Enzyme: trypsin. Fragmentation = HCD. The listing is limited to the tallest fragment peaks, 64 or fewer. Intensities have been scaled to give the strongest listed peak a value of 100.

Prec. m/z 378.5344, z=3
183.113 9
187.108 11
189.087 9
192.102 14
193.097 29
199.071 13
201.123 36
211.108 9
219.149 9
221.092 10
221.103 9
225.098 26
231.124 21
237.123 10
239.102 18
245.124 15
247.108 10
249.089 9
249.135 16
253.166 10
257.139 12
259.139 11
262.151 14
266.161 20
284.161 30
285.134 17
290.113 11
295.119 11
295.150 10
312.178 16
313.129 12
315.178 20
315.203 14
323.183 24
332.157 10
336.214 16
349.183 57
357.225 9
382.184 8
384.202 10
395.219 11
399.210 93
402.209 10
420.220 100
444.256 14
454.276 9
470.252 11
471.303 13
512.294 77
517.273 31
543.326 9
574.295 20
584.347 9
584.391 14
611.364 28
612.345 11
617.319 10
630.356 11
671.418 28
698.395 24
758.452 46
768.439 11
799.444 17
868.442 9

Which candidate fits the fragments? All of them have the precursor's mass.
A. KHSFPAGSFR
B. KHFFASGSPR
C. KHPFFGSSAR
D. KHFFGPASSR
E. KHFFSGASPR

KHFFGPASSR, choice D. Tally of matched b and y ions: 2 for A, 3 for B, 3 for C, 8 for D and 3 for E.

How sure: firm, 99%
Assignments: 262.151 (y2), 349.183 (y3), 420.220 (y4), 517.273 (y5), 259.139 (y5++), 574.295 (y6), 266.161 (b2), 617.319 (b5), 245.124 (y2-NH3), 332.157 (y3-NH3), 402.209 (y4-H2O), 249.135 (b2-NH3), 395.219 (b3-H2O), 384.202 (b7-H2O++)